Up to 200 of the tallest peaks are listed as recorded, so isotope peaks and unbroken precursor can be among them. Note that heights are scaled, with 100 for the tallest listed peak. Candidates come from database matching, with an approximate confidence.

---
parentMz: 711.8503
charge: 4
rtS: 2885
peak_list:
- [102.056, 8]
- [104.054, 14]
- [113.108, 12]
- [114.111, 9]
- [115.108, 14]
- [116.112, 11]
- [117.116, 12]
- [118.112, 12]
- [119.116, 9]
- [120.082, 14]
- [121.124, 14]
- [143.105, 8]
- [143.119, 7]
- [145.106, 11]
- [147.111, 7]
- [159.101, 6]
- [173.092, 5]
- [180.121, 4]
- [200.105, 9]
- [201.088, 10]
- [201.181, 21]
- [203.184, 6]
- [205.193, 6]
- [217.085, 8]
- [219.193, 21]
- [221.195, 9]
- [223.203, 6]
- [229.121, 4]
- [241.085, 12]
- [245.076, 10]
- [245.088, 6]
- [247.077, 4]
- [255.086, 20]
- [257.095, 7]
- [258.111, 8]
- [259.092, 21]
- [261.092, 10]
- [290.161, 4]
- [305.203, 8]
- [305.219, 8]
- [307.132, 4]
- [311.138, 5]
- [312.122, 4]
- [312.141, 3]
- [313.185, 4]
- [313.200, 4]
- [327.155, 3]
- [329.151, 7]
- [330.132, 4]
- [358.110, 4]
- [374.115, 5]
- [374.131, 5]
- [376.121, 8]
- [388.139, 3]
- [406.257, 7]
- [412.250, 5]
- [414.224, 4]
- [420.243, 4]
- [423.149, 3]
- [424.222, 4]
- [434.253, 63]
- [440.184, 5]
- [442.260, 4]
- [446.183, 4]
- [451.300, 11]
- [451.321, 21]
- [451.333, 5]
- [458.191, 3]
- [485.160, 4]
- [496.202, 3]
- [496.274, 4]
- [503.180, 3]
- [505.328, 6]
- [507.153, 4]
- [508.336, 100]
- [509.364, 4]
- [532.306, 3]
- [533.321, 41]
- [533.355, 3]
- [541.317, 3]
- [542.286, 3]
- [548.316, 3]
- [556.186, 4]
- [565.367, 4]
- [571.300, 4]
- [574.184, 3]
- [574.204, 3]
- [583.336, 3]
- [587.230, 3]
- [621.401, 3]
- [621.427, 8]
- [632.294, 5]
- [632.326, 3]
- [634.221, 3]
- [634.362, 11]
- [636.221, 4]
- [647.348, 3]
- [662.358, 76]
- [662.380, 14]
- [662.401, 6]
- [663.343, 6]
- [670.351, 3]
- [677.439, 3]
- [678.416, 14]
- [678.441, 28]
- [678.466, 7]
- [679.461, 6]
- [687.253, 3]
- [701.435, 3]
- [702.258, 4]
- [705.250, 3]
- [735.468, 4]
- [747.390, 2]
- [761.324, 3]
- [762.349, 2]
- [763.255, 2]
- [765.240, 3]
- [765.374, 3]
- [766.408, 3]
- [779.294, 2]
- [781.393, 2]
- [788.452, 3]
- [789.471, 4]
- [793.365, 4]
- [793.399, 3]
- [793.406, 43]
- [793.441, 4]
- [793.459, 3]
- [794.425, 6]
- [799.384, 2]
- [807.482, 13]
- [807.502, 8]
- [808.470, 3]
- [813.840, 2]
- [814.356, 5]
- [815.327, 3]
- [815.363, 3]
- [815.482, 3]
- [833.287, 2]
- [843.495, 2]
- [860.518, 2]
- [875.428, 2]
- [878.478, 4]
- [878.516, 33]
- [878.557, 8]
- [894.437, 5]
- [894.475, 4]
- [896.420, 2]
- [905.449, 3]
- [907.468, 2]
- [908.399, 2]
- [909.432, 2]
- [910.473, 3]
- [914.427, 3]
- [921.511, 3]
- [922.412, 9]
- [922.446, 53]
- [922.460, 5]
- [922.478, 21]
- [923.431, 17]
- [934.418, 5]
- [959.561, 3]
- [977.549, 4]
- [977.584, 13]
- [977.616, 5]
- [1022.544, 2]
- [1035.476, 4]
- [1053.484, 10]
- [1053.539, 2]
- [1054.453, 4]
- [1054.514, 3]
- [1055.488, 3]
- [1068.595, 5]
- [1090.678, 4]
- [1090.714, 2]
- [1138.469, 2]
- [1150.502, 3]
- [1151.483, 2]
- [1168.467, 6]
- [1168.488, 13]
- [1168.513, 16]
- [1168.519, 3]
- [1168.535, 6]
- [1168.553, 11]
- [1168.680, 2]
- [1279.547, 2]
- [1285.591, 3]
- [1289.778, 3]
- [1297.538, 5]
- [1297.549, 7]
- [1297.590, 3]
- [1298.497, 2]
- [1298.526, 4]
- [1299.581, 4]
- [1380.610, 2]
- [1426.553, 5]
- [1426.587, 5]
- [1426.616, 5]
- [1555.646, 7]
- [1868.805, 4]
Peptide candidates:
1. (+304.21)-EVEMEMDEEEAQLVAEGLGK(+304.21)	firm
Theoretical neutral mass: 2843.4030 Da; Backbone bonds with an ion: 18 of 19; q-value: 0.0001; Observed mass: 2843.372 Da; Stretches of unproven order: A11-Q12
Identified fragments:
y1 +K(+304.21) 451.321
y2 +G 508.336
y3 +L 621.427
y4 +G 678.441
y5 +E 807.482
y6 +A 878.516
y7 +V 977.584
y8 +L 1090.678
y10 +AQ 1289.778
b1 +(+304.21)-E 434.253
b2 +V 533.321
b3 +E 662.358
b4 +M 793.406
b5 +E 922.446
b6 +M 1053.484
b7 +D 1168.513
b8 +E 1297.549
b9 +E 1426.616
b10 +E 1555.646
y5-H2O 789.471
y6-H2O 860.518
y7-H2O 959.561
b6-H2O 1035.476
b7-H2O 1150.502
b8-H2O 1279.547
a1 406.257
a2 505.328
a3 634.362
int EA-CO 173.092
int EA 201.088
int DE 245.076
int EE 259.092
int AQL 313.185
int DEE 374.115
int AQLV 412.250
int MEMD 507.153
imm(E) 102.056
imm(M) 104.054
reporter ion 113.108
reporter ion 114.111
reporter ion 115.108
reporter ion 116.112
reporter ion 117.116
reporter ion 118.112
reporter ion 119.116

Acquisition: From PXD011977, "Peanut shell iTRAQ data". Organism(s): Arachis hypogaea. Sample details: run type: fraction series; material: shell; extract: high-pH reversed-phase peptide fraction; itraq channels: mixed treatment conditions. Protease used: trypsin. Note that the instrument was TripleTOF 5600.